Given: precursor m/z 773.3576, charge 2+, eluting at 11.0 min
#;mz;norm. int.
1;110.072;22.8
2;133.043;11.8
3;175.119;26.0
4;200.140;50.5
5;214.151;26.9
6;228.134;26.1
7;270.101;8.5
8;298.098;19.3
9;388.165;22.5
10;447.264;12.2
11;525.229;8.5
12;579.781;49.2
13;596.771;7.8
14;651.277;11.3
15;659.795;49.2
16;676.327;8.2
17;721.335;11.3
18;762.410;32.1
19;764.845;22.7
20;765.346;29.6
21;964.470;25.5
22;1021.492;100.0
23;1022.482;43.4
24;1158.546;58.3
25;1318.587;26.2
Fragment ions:
H immonium: 110.072
C(cam) immonium: 133.043
y1: 175.119
a2: 200.140
b2: 228.134
int. C[Carbamidomethyl]H-CO: 270.101
int. C[Carbamidomethyl]H: 298.098
b3: 388.165
y4: 447.264
b4: 525.229
y11²⁺: 579.781
b6-H2O: 651.277
y12²⁺: 659.795
y7: 762.410
precursor-NH3²⁺: 764.845
precursor-NH3²⁺ M+1: 765.346
y9: 964.470
y10: 1021.492
y11: 1158.546
y12: 1318.587
Ranked matches: {"NIC[Carbamidomethyl]HGSDSVESGKR": 0.99}
Precursor error: +0.3 ppm
Matched intensity: 86%
Backbone bonds with an ion: 7 of 13
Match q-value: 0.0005
From protein: Nucleoside diphosphate kinase (DPMN_116739, A0A9D4KPC5)
Taxon: Dreissena polymorpha
Residues the ladder does not order: N1-I2, S6-D7, S8-E10, S11-K13

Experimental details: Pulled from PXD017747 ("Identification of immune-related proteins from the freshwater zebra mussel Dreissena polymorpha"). The analysed material came from Dreissena polymorpha. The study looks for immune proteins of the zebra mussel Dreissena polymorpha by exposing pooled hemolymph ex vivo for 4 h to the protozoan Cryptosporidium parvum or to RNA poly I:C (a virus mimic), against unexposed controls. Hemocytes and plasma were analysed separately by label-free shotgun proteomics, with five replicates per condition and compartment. Enzyme: trypsin. For these measurements the instrument was Q Exactive HF.